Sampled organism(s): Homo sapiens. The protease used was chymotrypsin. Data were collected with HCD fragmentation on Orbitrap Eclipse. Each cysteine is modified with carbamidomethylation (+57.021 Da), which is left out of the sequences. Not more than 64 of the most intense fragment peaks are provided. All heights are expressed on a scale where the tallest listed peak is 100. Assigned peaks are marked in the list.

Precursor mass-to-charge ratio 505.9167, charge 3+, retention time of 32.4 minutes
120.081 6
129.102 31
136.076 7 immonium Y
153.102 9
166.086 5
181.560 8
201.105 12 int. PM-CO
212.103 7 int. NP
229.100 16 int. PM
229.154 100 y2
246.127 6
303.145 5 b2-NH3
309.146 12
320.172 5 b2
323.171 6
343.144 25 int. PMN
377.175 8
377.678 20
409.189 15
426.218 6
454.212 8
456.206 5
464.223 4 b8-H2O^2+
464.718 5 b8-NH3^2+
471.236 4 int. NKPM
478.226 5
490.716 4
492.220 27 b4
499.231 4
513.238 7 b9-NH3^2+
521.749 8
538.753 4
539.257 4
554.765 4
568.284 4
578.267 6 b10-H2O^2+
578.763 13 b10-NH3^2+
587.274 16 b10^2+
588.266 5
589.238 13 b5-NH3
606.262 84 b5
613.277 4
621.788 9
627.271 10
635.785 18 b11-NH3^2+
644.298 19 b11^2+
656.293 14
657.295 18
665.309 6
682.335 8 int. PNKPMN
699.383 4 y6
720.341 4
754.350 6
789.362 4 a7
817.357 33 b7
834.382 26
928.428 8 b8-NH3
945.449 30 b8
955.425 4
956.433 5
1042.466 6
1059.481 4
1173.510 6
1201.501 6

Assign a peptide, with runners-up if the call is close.
YRGDNPNKPMNPL
Confidence: 0.99